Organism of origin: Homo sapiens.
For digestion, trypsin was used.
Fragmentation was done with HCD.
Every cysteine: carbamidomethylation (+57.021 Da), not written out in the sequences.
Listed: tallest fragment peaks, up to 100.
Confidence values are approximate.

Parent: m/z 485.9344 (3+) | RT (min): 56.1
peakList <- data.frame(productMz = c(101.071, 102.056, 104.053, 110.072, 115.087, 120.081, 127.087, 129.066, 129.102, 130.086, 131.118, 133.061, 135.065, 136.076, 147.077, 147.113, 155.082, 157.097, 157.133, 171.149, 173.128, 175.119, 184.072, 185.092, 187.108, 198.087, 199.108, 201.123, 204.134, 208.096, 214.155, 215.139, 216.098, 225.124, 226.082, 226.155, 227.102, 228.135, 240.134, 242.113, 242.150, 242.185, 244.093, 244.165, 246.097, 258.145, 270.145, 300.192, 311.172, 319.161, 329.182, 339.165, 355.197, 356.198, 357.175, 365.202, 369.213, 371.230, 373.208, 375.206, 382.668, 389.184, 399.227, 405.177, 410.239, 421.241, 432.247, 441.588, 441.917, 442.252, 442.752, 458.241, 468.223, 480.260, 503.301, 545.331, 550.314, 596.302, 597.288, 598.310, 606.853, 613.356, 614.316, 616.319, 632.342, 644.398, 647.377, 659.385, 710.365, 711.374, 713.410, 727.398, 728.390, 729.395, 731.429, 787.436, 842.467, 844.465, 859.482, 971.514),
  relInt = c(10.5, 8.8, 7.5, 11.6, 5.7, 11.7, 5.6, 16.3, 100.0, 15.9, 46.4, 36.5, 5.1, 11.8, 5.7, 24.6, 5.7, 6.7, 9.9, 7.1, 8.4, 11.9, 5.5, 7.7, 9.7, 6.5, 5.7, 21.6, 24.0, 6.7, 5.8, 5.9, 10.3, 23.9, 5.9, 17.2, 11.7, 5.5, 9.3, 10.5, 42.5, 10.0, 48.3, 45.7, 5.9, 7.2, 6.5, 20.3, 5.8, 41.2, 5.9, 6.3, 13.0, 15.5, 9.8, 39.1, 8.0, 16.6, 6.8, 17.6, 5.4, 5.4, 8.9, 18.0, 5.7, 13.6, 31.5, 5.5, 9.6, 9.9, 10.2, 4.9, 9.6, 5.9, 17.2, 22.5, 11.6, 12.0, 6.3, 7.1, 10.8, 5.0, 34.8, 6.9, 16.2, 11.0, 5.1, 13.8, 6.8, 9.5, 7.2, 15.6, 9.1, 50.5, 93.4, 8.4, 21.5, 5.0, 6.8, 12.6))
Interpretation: N[Deamidated]QLKELPEKMPK - 55%; else NQ[Deamidated]LKELPEKMPK - 40%
Same sequence; the site is what is uncertain.
Observed mass: 1454.781 Da
Annotation, taking the likeliest candidate: 101.07 = imm Q, 102.06 = imm E, 104.05 = imm M, 129.10 = y1-H2O, 130.09 = y1-NH3, 147.11 = y1, 216.10 = a2, 226.08 = b2-H2O, 226.16 = y2-H2O, 244.09 = b2, 244.17 = y2, 329.18 = a3, 339.17 = b3-H2O, 355.20 = b6-H2O²⁺, 356.20 = y6-H2O²⁺, 357.18 = b3, 365.20 = y6²⁺, 371.23 = internal-LKE, 375.21 = y3, 389.18 = internal-EKM, 480.26 = precursor-NH3³⁺, 503.30 = y4, 550.31 = y9²⁺, 596.30 = b5-H2O, 597.29 = b5-NH3, 598.31 = b10-NH3²⁺, 606.85 = y10²⁺, 614.32 = b5, 632.34 = y5, 710.37 = b6-NH3, 727.40 = b6, 729.40 = y6, 971.51 = y8